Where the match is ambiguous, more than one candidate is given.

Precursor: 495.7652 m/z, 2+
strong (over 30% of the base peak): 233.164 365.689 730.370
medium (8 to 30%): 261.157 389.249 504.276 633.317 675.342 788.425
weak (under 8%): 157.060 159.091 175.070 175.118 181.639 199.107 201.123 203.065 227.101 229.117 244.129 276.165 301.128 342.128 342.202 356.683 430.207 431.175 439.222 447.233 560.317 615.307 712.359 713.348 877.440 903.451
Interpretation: IFPEDLTR
Confidence: 0.99
Modified residues: none | Calculated mass: 989.5182 Da | Intensity explained: 85% | Bonds covered: 7 of 7 | Species: Saccharomyces cerevisiae | Neutral mass: 989.516 Da | Residues the ladder does not order: none
Identified fragments:
175.118 y1
276.165 y2
389.249 y3
504.276 y4
633.317 y5
730.370 y6
365.689 y6^2
877.440 y7
439.222 y7^2
261.157 b2
244.129 y4-17^2
615.307 y5-18
712.359 y6-18
713.348 y6-17
356.683 y6-18^2
233.164 a2
199.107 int(PE-28)
201.123 int(DL-28)
227.101 int(PE)
229.117 int(DL)
342.128 int(PED)

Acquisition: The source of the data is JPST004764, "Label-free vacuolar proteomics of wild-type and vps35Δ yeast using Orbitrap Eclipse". The origin of the sample is Saccharomyces cerevisiae. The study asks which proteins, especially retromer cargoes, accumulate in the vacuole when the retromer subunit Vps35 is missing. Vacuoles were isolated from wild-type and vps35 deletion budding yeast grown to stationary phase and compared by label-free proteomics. Sample conditions: strain: BY4741; material: isolated vacuoles; genotype: vps35 deletion; time: stationary phase. Proteins were subjected to digestion with trypsin. Spectra were acquired by HCD fragmentation; the instrument was Orbitrap Eclipse.